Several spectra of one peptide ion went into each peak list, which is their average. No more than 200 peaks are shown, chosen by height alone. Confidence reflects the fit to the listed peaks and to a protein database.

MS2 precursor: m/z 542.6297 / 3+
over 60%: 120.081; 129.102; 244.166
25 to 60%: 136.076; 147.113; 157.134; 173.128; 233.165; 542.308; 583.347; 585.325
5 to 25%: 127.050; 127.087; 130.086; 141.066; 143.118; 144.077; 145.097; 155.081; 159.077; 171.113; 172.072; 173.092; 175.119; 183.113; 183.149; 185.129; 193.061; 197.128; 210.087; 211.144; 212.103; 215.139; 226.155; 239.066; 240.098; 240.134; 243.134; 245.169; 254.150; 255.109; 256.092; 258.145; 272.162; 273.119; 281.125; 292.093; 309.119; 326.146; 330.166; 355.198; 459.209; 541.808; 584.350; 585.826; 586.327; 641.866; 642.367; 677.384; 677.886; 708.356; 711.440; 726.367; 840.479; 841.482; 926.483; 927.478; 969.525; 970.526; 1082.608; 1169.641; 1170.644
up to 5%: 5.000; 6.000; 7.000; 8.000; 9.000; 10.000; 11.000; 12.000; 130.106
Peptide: NGTAISLEEKPLEPK, 99%
Molecular formula: C71H120N18O25
Calculated monoisotopic mass: 1624.8672 Da
Intensity explained: 55%
Residues the ladder does not order: N1-G2, P11-E13
Annotated peaks:
ion	m/z
y1	147.113
y2	244.166
y5	583.347
y6	711.440
y7	840.479
y8	969.525
y9	1082.608
y10	1169.641
y10^2	585.325
y11^2	641.866
y12^2	677.384
b2	172.072
b3	273.119
y1-18	129.102
y1-17	130.086
y2-18	226.155
y3-18	355.198
b3-18	255.109
b3-17	256.092
b4-18	326.146
a2	144.077
int(AIS-18)	254.150
int(AIS)	272.162
int(SLE)	330.166
int(SLEE)	459.209
y1-18+i	130.106
y2+i	245.169
y5+i	584.350
y10^2+i	585.826
y10^2+2i	586.327
y11^2+i	642.367
y12^2+i	677.886
y7+i	841.482
y8+i	970.526
y10+i	1170.644

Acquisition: Source species: Escherichia coli. Tandem mass spectra were obtained by HCD.